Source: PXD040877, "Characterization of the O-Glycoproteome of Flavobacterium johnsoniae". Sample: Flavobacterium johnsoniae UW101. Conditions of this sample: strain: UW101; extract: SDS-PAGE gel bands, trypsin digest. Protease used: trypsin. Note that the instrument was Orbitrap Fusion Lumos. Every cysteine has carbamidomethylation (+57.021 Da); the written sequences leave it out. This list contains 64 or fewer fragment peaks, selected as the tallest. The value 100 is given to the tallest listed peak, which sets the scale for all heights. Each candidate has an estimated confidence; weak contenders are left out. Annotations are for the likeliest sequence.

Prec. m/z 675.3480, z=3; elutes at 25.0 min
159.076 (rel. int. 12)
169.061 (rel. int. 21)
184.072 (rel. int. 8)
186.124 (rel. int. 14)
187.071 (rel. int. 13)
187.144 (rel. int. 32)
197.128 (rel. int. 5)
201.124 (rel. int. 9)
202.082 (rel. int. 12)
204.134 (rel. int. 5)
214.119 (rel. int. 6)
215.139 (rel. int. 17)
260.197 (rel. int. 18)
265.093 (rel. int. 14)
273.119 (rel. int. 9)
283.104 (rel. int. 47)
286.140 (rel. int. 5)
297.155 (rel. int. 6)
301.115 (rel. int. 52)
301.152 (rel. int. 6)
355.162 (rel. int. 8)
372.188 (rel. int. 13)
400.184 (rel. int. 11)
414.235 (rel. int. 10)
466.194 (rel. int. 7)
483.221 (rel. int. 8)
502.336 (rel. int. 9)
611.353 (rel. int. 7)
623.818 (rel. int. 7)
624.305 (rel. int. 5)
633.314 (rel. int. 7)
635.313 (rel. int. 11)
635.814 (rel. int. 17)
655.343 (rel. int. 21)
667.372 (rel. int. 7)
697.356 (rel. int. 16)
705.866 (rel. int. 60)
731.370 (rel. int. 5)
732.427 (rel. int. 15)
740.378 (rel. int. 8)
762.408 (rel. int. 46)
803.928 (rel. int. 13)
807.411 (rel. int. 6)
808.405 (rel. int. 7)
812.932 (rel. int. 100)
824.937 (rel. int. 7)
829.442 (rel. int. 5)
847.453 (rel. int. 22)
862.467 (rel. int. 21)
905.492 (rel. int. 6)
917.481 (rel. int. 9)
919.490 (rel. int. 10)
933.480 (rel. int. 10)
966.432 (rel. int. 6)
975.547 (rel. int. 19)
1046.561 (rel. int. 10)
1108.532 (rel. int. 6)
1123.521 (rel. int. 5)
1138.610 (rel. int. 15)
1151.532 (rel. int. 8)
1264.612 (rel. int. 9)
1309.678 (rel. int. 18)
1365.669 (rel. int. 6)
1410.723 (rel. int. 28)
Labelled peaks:
- y2, 260.197
- y4, 502.336
- y6, 732.427
- y7, 847.453
- y8, 975.547
- y9, 1138.610
- y11, 1309.678
- y11^2+, 655.343
- y12, 1410.723
- y12^2+, 705.866
- y13^2+, 762.408
- y14^2+, 812.932
- y15^2+, 862.467
- y16^2+, 919.490
- b2, 187.071
- b3, 301.115
- b4, 400.184
- y7-H2O, 829.442
- y14-H2O^2+, 803.928
- b2-H2O, 169.061
- b3-H2O, 283.104
- b5-H2O, 483.221
- b7-H2O, 697.356
- a2, 159.076
- a3, 273.119
- a4, 372.188
- internal SN-H2O, 184.072
- internal NV-CO, 186.124
- internal TI-CO, 187.144
- internal TI-H2O, 197.128
- internal VT, 201.124
- internal SN, 202.082
- internal NV, 214.119
- internal TI, 215.139
- internal SNV, 301.152
Peptide candidates:
* [+42.0106]-GSNVTITGNYKDTENKLK 85%
Modified residues: acetylation on the N-terminus | Chemical formula: C86H142N24O32 | Calculated mass: 2023.0222 Da | Precursor error: -0.0 ppm | Intensity explained: 77% | Bonds covered: 12 of 17 | Taxon: Flavobacterium johnsoniae | Stretches of unproven order: G1-S2, G8-N9, T13-E14, N15-K16, L17-K18